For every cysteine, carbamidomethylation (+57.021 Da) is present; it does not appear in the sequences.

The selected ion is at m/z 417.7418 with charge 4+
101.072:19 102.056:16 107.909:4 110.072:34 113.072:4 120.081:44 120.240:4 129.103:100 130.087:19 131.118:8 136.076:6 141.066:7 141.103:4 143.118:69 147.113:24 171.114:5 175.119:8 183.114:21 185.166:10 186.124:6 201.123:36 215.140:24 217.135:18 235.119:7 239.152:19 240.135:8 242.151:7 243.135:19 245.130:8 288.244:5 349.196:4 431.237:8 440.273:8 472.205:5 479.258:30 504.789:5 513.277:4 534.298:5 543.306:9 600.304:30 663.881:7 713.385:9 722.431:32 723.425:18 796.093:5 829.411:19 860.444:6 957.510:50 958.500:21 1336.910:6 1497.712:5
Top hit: IEVLQKPFICHRK, probability 99%
Formula: C76H126N22O18S
Calculated mass: 1666.9341 Da
Error: +2.4 ppm
Protein: Peptidyl-prolyl cis-trans isomerase FKBP14 (FKBP14, Q9NWM8)
Residues: 29-41
Ion assignments: y1-H2O (129.103), y7 (957.510), immonium F (120.081), immonium H (110.072), y7^2 (479.258), y4 (600.304), a2 (215.140), y1 (147.113), y1-NH3 (130.087), b2 (243.135), immonium Q (101.072), immonium E (102.056), y5 (713.385), y8^2 (543.306), y3 (440.273), y10^2 (663.881)

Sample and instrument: Organism(s): Homo sapiens. Recorded for this sample: strain: HUVEC (primary human umbilical vein endothelial cells); material: endothelial cells; treatment: interleukin 1-beta; extract: cytoplasmic fraction; method: Q Exactive, data-dependent acquisition, label-free. Digest: trypsin. The method of fragmentation was HCD.